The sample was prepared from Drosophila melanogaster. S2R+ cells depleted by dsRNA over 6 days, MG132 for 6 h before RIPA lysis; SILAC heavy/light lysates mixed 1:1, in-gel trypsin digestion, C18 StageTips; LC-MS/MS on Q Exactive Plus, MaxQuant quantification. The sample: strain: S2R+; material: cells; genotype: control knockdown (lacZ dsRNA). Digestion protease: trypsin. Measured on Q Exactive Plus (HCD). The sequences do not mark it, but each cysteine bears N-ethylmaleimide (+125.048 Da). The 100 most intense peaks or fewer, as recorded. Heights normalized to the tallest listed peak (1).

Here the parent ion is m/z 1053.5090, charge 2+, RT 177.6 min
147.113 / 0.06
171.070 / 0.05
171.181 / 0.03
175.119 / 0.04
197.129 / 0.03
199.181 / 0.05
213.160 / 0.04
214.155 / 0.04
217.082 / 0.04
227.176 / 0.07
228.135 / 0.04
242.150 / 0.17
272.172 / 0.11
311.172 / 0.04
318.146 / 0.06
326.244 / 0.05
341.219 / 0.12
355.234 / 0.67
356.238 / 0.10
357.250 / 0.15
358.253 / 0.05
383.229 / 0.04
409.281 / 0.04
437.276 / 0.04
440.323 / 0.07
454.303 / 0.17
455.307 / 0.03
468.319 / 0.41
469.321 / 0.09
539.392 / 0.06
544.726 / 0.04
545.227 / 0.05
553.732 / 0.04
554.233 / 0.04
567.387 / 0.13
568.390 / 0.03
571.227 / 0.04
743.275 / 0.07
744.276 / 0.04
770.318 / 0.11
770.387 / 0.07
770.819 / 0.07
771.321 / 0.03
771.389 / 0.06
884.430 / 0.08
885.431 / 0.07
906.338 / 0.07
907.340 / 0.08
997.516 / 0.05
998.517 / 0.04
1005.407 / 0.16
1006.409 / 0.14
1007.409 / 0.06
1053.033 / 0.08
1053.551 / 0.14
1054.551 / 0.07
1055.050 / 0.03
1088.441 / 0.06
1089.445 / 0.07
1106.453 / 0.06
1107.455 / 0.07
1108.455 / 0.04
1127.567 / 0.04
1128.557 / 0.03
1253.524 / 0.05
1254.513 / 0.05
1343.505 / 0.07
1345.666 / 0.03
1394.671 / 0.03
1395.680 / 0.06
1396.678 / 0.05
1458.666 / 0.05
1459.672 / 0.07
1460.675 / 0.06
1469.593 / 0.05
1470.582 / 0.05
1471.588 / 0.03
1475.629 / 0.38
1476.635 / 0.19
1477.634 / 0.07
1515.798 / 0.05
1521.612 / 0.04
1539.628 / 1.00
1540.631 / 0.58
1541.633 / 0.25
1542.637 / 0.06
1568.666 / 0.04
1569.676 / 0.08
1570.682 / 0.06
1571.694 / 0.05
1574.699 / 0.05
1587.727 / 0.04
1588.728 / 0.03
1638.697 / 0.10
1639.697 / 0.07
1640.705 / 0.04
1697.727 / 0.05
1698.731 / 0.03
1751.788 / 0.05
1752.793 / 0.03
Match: LIQIVPVGDDEFEM[Oxidation]AEER
P(correct): 99%
Mods: oxidation on M14; Chemical formula: C91H144N22O33S; Intensity explained: 58%; Cleavages seen: 6 of 17; Protein: FI22004p1 (cg7879, Q9W0D6); Location: 422-439; Taxon: Drosophila melanogaster
Peak annotations: 1539.628 is y13 | 355.234 is b3 | 1540.631 is y13 isotope | 468.319 is b4 | 1475.629 is y13-CH4SO | 1541.633 is y13 2nd isotope | 1476.635 is y13-CH4SO isotope | 454.303 is int. IQIV | 567.387 is b5 | 341.219 is int. QIV | 770.318 is y13^2+ | 356.238 is b3 isotope | 1638.697 is y14 | 469.321 is b4 isotope | 1343.505 is y11 | 1107.455 is y9-CH4SO | 1477.634 is y13-CH4SO 2nd isotope | 227.176 is b2 | 770.819 is y13^2+ isotope | 440.323 is a4 | 1639.697 is y14 isotope | 539.392 is a5 | 1542.637 is y13 3rd isotope | 199.181 is a2 | 1574.699 is y14-CH4SO | 1751.788 is y15 | 1521.612 is y13-H2O | 175.119 is y1 | 409.281 is int. IVPV | 1640.705 is y14 2nd isotope | 1108.455 is y9-CH4SO isotope | 568.390 is b5 isotope | 1752.793 is y15 isotope | 455.307 is int. IQIV isotope | 771.321 is y13^2+ 2nd isotope
Looks chimeric with: HGFNDGDYVTFSEVQGM[Oxidation]QELNGCQPLK, charge 3, m/z 1052.13; its peaks: 147.113 is y1 | 357.250 is y3 | 571.227 is b5 | 743.275 is b7 | 770.387 is y6 | 884.430 is y7 | 906.338 is b8 | 997.516 is y8 | 1005.407 is b9 | 1106.453 is b10 | 1253.524 is b11 | 1458.666 is y12 | 1469.593 is b13 | 1568.666 is b14